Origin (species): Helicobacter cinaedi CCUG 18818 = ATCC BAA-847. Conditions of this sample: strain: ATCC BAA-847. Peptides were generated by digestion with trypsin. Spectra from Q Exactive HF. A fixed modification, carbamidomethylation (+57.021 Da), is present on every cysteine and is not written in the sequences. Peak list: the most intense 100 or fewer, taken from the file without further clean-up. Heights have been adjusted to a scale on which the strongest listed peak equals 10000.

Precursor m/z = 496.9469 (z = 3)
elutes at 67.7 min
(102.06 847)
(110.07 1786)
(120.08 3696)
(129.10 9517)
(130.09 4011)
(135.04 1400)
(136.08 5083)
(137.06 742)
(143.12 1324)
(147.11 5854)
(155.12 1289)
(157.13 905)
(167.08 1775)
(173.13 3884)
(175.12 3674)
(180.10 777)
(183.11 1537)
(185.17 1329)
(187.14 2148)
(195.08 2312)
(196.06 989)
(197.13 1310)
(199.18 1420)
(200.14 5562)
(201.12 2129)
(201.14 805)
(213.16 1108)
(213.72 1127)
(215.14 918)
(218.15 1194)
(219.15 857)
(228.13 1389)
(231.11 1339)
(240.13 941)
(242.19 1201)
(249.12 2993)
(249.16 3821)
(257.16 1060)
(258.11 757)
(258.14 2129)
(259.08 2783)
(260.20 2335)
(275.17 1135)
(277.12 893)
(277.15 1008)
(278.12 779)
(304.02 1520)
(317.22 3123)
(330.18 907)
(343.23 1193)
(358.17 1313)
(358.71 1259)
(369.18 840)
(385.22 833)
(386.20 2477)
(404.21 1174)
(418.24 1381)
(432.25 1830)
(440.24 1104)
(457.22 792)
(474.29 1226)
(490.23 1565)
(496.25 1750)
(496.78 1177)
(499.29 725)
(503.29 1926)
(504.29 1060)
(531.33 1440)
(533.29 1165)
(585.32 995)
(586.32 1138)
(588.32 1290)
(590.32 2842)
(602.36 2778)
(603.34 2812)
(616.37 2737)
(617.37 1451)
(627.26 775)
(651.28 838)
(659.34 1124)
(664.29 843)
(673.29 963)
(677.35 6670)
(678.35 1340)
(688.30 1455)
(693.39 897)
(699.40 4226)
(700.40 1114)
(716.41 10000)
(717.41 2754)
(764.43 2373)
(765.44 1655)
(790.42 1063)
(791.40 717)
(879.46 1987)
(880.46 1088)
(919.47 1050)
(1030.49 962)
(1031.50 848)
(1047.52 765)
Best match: LSIKQELSGTDGIK
ID confidence: 99%
Also possible: -
Mods: none | Formula: C64H113N17O23 | Calculated mass: 1487.8195 Da | Matched intensity: 35% | Backbone bonds with an ion: 12 of 13 | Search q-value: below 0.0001 | Neutral mass: 1487.819 Da | Residues whose order the peaks leave open: L1-S2
Peak labels: 102.06 = immonium E | 129.10 = y(1)-H2O | 130.09 = y(1)-NH3 | 147.11 = y(1) | 173.13 = a(2) | 183.11 = b(2)-H2O | 201.12 = b(2) | 242.19 = y(2)-H2O | 258.14 = y(5)-H2O²⁺ | 260.20 = y(2) | 317.22 = y(3) | 386.20 = int(KQE) | 432.25 = y(4) | 533.29 = y(5) | 588.32 = y(11)²⁺ | 590.32 = y(6) | 659.34 = y(7)-H2O | 677.35 = y(7) | 678.35 = y(7) 13C | 699.40 = b(6) | 700.40 = b(6) 13C | 790.42 = y(8) | 919.47 = y(9) | 1030.49 = y(10)-NH3 | 1031.50 = y(10)-NH3 13C | 1047.52 = y(10)